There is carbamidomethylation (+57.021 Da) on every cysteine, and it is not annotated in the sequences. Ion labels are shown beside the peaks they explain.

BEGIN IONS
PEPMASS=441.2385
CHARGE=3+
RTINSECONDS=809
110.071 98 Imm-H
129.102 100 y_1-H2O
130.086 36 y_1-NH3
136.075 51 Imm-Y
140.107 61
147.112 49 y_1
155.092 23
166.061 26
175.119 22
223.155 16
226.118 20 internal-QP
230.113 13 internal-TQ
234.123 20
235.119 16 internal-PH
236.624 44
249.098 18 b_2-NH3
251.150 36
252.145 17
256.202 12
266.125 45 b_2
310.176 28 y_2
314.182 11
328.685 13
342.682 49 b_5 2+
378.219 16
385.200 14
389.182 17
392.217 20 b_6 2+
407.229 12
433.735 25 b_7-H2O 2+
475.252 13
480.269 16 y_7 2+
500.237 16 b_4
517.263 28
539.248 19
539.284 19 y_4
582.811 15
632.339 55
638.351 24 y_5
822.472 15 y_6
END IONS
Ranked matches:
* HQPHK[Propionyl]VTQYK: 0.90
Formula: C60H92N18O16
Monoisotopic mass: 1320.6939 Da
Precursor mass error: -0.2 ppm
Cleavages seen: 7 of 9
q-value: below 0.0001
Precursor neutral mass: 1320.694 Da
Order not shown by the fragments: H1-Q2, T7-Q8

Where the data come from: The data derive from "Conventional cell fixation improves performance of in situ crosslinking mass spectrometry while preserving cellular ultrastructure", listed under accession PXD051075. Species in the dataset: Escherichia coli and Homo sapiens. Recorded for this sample: strain: A549; material: cells; treatment: 4% formaldehyde fixation; dose: 1 mM labeling reagent; time: 30 min labeling; medium: Ham's F-12K with 10% FBS. enzyme=trypsin. Precursors were fragmented using HCD; instrument: Orbitrap Eclipse.